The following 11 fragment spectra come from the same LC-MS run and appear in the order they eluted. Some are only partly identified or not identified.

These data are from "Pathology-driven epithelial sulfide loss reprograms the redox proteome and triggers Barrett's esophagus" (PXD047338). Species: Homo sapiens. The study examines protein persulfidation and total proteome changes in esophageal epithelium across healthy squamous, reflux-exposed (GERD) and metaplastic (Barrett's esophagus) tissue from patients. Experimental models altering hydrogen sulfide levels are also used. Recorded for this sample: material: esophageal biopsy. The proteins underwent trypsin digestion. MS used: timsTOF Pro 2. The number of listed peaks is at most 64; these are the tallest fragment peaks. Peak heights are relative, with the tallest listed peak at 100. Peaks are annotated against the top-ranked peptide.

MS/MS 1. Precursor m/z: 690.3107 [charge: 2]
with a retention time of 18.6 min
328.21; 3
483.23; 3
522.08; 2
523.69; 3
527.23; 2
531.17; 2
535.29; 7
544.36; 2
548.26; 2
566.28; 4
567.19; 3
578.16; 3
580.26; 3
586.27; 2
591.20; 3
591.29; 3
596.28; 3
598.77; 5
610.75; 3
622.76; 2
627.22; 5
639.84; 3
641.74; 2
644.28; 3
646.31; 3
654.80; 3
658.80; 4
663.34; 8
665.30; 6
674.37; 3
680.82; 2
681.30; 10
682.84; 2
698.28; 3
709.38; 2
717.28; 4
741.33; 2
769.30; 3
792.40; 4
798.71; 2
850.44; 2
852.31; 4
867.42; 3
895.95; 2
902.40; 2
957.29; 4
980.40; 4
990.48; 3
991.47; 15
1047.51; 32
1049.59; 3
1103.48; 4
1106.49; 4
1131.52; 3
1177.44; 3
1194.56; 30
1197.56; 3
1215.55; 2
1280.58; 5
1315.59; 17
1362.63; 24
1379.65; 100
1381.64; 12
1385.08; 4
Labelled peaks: 535.29 = y5 | 646.31 = y6-NH3 | 663.34 = y6 | 681.30 = precursor-H2O++ | 717.28 = b7 | 792.40 = y7 | 990.48 = y9 | 1047.51 = y10 | 1194.56 = y11
Likeliest peptide: GQM(+15.99)GPTEQGPYAK
Certainty: 0.99
Could also be: nothing close
PTMs: oxidation on M3
Formula: C58H90N16O21S
Precursor error: -8.6 ppm
Matched intensity: 24%
Observed mass: 1378.607 Da

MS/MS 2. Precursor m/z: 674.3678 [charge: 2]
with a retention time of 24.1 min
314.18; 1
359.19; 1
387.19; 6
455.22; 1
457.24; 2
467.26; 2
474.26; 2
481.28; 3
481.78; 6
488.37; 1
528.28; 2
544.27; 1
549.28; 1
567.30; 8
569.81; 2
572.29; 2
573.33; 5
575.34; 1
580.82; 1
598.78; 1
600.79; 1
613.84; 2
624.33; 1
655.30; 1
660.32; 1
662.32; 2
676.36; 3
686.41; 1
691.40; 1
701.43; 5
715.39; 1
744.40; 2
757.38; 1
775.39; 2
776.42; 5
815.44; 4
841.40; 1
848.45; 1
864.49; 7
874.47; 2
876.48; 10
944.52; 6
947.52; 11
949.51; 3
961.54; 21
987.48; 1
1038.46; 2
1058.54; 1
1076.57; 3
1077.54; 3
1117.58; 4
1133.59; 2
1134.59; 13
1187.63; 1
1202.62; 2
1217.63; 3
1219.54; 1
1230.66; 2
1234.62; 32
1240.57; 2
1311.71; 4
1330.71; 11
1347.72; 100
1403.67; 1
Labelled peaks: 387.19 = b4 | 457.24 = y4-NH3 | 474.26 = y4 | 481.28 = y8++ | 567.30 = y10++ | 573.33 = y5 | 701.43 = y6 | 744.40 = int. PYKVQQ | 757.38 = b7-H2O | 775.39 = b7 | 864.49 = y7 | 874.47 = b8 | 944.52 = y8-NH3 | 961.54 = y8 | 1076.57 = y9 | 1133.59 = y10 | 1347.72 = precursor
Likeliest peptide: ITGDPYKVQQAK
Certainty: 0.99
Could also be: nothing close
PTMs: none
Formula: C60H98N16O19
Precursor error: +1.2 ppm
Matched intensity: 52%
Observed mass: 1346.721 Da

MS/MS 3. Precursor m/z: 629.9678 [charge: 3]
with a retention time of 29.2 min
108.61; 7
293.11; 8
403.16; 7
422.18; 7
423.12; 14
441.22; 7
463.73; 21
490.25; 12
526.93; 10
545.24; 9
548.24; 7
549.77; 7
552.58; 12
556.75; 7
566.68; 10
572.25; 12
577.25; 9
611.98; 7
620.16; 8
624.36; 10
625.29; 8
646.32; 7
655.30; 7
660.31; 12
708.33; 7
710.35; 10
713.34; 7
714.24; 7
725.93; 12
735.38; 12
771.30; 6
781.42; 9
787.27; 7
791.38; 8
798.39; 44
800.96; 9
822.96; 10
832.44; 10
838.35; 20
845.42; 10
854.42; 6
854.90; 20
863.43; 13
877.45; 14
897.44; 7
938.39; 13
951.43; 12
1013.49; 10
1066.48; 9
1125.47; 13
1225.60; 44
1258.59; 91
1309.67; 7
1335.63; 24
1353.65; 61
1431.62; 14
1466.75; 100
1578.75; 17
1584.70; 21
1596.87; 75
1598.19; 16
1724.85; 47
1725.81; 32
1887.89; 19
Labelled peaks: 293.11 = b2 | 798.39 = y14++ | 854.42 = y15-NH3++ | 1225.60 = y11 | 1335.63 = y12-H2O | 1353.65 = y12 | 1466.75 = y13 | 1578.75 = y14-NH3 | 1724.85 = y15 | 1887.89 = precursor
Likeliest peptide: YEELQQTAGRHGDDLR
Certainty: 0.90
Could also be: nothing close
PTMs: none
Formula: C78H122N26O29
Precursor error: -2.9 ppm
Matched intensity: 34%
Observed mass: 1886.882 Da

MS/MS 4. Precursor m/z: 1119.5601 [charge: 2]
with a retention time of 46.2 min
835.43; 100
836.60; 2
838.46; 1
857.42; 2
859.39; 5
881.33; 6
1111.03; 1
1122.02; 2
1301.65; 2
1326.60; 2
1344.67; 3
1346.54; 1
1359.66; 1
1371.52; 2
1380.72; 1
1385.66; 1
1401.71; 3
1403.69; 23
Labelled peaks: none made
Likeliest peptide: no reliable match
Observed mass: 2237.106 Da

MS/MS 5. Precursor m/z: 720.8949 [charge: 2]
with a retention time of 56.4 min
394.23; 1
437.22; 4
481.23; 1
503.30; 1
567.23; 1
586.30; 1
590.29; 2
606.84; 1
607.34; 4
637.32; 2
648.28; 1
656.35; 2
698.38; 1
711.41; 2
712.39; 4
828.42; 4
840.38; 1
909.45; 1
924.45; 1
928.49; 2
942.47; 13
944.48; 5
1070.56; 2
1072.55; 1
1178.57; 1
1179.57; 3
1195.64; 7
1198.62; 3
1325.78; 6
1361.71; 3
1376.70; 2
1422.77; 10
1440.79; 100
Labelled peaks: none made
Likeliest peptide: no reliable match
Observed mass: 1439.775 Da

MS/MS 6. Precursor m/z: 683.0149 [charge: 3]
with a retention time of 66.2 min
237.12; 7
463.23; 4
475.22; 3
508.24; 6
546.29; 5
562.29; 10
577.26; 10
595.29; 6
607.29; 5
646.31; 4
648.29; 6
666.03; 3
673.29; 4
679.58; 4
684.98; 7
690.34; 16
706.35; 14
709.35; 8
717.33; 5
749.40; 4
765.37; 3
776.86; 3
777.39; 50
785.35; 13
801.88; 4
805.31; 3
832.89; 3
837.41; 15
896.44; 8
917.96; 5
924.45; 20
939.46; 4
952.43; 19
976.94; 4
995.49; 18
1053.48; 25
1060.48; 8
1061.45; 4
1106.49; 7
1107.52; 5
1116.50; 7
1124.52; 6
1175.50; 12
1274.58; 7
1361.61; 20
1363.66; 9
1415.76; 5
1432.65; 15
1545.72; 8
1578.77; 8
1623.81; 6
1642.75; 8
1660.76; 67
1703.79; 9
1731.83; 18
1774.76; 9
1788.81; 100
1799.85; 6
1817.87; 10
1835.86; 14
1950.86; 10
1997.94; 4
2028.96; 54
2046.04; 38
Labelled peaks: none made
Likeliest peptide: no peptide assigned
Observed mass: 2046.023 Da
Some peaks fit a peptide that may have been co-isolated: RLYGSEAFATDFQDSAAAK (3+, m/z 683.32): 562.29 = y6 | 690.34 = y7 | 706.35 = b6 | 777.39 = b7 | 837.41 = y8 | 924.45 = b8 | 952.43 = y9 | 995.49 = b9 | 1053.48 = y10 | 1124.52 = y11

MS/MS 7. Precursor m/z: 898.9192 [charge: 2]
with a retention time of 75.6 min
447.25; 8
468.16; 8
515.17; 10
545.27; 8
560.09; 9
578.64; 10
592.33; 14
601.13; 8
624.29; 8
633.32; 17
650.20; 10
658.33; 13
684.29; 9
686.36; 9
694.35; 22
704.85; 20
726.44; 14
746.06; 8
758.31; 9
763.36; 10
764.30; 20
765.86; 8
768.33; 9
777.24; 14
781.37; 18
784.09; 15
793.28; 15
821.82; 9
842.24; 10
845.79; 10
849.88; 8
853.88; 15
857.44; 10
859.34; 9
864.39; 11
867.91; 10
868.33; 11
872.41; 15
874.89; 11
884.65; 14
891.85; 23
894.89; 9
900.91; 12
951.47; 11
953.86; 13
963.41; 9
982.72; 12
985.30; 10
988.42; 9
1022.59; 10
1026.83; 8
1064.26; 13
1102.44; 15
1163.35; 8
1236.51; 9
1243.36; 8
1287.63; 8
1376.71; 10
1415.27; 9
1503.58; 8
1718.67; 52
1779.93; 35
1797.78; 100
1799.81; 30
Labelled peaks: none made
Likeliest peptide: no confident match
Observed mass: 1795.824 Da

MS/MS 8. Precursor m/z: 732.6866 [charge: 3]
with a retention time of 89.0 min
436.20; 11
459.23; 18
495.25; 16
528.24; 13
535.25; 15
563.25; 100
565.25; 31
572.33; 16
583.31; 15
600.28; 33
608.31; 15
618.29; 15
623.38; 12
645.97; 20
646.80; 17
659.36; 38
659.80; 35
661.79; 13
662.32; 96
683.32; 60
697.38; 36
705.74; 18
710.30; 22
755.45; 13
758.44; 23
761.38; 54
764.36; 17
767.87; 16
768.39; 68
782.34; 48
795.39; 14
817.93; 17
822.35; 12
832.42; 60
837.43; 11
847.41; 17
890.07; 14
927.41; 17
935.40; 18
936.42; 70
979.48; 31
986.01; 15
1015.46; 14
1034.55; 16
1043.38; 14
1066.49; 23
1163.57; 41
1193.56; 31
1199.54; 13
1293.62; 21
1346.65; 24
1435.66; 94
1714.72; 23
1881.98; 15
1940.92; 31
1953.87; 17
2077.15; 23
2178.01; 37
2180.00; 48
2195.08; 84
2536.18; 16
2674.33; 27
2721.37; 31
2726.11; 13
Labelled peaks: 563.25 = y5 | 600.28 = b11-H2O++ | 662.32 = y6 | 761.38 = y7 | 767.87 = b14++ | 782.34 = b6 | 832.42 = y8 | 936.42 = b8 | 979.48 = y9 | 1015.46 = b9-H2O | 1163.57 = y11 | 1199.54 = b11-H2O | 1435.66 = b13
Likeliest peptide: IETDHWPGPPSFAVVGPDM(+15.99)K
Certainty: 0.90
Could also be: nothing close
PTMs: oxidation on M19
Formula: C100H146N24O30S
Precursor error: +1.0 ppm
Matched intensity: 36%
Observed mass: 2195.038 Da

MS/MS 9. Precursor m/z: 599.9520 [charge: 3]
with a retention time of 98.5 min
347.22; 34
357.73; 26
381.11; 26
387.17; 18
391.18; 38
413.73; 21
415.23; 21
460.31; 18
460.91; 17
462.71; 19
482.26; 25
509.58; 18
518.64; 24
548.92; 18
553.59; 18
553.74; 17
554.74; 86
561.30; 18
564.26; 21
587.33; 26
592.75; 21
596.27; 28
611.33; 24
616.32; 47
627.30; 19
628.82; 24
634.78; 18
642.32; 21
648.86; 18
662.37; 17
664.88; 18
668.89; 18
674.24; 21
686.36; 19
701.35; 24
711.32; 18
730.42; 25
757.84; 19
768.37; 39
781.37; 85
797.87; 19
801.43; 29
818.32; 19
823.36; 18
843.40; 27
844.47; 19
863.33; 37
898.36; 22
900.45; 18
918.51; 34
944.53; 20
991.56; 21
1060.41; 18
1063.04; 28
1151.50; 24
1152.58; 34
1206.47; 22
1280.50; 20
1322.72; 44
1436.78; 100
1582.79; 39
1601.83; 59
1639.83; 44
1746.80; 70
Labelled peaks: none made
Likeliest peptide: no confident match
Observed mass: 1796.834 Da

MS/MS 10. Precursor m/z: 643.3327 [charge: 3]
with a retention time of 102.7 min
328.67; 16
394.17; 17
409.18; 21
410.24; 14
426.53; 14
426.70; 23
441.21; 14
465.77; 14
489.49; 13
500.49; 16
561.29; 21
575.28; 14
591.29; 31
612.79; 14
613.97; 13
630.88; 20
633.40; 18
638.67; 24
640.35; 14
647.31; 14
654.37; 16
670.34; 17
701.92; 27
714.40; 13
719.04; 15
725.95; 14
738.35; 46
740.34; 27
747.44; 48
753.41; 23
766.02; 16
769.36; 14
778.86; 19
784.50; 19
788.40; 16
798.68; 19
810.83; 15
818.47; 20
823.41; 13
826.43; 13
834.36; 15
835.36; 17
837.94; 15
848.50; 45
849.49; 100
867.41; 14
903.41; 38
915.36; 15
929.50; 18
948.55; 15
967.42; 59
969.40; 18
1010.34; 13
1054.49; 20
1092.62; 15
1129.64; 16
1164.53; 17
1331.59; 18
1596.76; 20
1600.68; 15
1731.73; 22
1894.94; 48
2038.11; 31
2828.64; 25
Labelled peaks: 426.70 = b7++ | 591.29 = b5 | 633.40 = y5 | 738.35 = b6 | 747.44 = y6 | 769.36 = b13-H2O++ | 835.36 = b7-NH3 | 848.50 = y7 | 967.42 = b8 | 1164.53 = b10-NH3
Likeliest peptide: M(+15.99)KLSDFNDITNM(+15.99)LLLK
Certainty: 0.90
Could also be: nothing close
PTMs: oxidation on M1 and oxidation on M12
Formula: C84H142N20O27S2
Precursor error: -1.7 ppm
Matched intensity: 23%
Observed mass: 1926.976 Da

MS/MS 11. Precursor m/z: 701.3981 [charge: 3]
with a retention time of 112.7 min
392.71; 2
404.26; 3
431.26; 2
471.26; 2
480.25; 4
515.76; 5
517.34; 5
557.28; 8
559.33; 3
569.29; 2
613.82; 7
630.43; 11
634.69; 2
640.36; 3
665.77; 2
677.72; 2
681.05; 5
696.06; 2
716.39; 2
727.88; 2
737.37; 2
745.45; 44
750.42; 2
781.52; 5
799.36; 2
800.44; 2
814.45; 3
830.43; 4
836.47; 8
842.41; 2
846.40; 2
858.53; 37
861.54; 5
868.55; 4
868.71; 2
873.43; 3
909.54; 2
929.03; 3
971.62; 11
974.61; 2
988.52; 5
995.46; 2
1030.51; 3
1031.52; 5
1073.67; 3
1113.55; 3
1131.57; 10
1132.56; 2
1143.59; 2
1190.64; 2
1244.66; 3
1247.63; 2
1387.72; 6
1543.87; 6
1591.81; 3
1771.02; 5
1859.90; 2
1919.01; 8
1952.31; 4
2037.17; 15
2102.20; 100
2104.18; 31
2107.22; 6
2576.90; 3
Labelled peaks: 404.26 = y3 | 480.25 = b9++ | 515.76 = b10++ | 517.34 = y4 | 557.28 = b11-H2O++ | 559.33 = b5 | 613.82 = b12-H2O++ | 630.43 = y5 | 677.72 = y18+++ | 727.88 = b14-H2O++ | 745.45 = y6 | 830.43 = b8 | 836.47 = y15++ | 858.53 = y7 | 971.62 = y8 | 1030.51 = b10 | 1113.55 = b11-H2O | 1131.57 = b11 | 1244.66 = b12 | 1543.87 = y14 | 1771.02 = y16
Likeliest peptide: AIM(+15.99)VKGVDEATIIDILTKR
Certainty: 0.99
Could also be: nothing close
PTMs: oxidation on M3
Formula: C92H164N24O29S
Precursor error: -4.4 ppm
Matched intensity: 41%
Observed mass: 2101.172 Da